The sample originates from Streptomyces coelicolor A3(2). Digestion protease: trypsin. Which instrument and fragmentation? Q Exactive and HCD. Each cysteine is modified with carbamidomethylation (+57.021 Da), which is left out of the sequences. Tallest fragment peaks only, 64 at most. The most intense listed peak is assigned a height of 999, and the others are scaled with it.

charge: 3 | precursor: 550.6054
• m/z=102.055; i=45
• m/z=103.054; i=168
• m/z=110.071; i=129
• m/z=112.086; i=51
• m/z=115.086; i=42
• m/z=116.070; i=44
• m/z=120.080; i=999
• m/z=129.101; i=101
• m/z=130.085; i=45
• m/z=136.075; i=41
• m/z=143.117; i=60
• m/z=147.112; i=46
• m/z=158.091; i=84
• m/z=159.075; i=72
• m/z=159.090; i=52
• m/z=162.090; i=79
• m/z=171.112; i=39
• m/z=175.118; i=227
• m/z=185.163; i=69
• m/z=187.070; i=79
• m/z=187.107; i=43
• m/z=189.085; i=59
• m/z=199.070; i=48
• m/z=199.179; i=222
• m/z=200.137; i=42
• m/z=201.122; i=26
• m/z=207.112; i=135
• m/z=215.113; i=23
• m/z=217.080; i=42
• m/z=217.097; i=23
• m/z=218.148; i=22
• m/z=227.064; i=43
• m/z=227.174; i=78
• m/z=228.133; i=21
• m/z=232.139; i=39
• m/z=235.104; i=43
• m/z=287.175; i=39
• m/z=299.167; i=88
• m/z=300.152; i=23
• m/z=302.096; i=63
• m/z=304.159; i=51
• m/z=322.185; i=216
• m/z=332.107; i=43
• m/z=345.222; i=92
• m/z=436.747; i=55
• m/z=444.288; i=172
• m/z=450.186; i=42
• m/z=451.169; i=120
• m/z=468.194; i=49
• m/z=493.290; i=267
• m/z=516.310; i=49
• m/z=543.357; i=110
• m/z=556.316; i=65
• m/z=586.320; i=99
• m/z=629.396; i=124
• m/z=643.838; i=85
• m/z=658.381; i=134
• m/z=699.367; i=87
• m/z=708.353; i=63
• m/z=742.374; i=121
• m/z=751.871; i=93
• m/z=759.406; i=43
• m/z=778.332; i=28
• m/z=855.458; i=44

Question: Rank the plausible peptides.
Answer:
  FSEDADLIGELRER - 99%

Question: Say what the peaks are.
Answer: Imm-E (102.055), Imm-R-NH3 (112.086), Imm-F (120.080), internal-IG-CO (143.117), y1-NH3 (158.091), internal-DA-CO (159.075), internal-IG (171.112), y1 (175.118), internal-DA (187.070), internal-SE-CO (189.085), internal-SE-H2O (199.070), internal-LI-CO (199.179), a2 (207.112), internal-SE (217.080), b2-H2O (217.097), internal-LI (227.174), b2 (235.104), y4++ (287.175), internal-ADL (300.152), internal-DAD (302.096), y2 (304.159), internal-SED (332.107), y7++ (436.747), y8++ (493.290), y4-NH3 (556.316), y10++ (586.320), y11++ (643.838), y12++ (708.353), y6-NH3 (742.374), y13++ (751.871), y6 (759.406), y7-NH3 (855.458)

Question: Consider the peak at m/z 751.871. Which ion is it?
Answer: m/z 751.871 is identified as y13++, representing the last 13 residues (SEDADLIGELRER), charge 2+.